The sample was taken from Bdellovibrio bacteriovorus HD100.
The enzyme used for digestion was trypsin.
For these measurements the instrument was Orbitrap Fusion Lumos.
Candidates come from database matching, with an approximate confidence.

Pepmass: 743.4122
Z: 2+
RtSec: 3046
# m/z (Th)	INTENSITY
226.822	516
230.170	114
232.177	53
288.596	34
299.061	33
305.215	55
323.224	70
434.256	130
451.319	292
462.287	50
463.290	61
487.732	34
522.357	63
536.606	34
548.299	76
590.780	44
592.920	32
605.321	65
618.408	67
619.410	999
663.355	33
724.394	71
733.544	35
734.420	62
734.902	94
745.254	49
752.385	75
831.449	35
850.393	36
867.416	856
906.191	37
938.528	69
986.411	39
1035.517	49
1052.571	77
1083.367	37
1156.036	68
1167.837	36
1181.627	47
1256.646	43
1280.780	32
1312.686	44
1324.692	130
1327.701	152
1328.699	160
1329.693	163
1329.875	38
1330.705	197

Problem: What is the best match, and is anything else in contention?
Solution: [TMTpro]-ENGFDPAK[TMTpro] (prob. 99%)

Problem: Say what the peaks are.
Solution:
305.215: cleaved tag
434.256: b1
451.319: y1
522.357: y2
548.299: b2
605.321: b3
619.410: y3
724.394: a4
734.902: p-NH3++
752.385: b4
850.393: b5-NH3
867.416: b5
938.528: y6
1052.571: y7

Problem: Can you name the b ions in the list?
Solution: b1, b2, b3, b4 and b5.

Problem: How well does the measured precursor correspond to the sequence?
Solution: The error is -1.5 ppm relative to the theoretical m/z of 743.4133.

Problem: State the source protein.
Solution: Type III pantothenate kinase (coaX, Q6MHI0), residues 49 to 56.